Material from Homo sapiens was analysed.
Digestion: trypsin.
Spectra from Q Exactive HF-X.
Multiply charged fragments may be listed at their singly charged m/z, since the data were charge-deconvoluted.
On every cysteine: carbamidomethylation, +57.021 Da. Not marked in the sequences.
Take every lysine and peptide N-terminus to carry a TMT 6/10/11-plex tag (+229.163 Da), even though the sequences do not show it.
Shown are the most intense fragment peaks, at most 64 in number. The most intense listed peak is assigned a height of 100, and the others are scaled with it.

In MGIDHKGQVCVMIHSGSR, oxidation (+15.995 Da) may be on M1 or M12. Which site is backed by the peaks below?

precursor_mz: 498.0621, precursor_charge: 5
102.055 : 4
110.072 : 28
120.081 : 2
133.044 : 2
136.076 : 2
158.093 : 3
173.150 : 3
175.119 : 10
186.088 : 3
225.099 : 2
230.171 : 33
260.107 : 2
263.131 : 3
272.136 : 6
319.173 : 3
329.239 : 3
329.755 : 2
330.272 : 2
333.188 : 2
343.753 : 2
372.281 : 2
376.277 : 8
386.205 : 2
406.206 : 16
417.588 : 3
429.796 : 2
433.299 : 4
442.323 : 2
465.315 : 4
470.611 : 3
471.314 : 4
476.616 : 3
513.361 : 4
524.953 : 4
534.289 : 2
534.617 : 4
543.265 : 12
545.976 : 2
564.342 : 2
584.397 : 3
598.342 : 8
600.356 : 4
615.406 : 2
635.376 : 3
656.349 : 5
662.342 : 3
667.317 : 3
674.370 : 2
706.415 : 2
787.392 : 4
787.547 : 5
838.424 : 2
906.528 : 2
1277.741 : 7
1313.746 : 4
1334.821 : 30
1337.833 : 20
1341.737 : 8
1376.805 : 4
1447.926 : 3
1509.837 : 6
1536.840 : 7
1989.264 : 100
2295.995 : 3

Take b4 at 662.342, y7 at 787.392 and b8 at 1341.737: this evidence fits M1 and not M12. It sits on M1: M[Oxidation]GIDHKGQVCVMIHSGSR.

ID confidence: 99%
Interpreted peaks: 175.119 y1; 319.173 y3; 406.206 y4; 543.265 y5; 272.136 y5²⁺; 656.349 y6; 787.392 y7; 662.342 b4; 1341.737 b8; 534.289 b10³⁺; 158.093 y1-NH3; 598.342 b7-H2O²⁺; 1277.741 b8-CH4SO; 1376.805 b9-CH4SO; 1536.840 b10-CH4SO; 1313.746 a8; 110.072 H immonium; 133.044 C(cam) immonium; 230.171 cleaved tag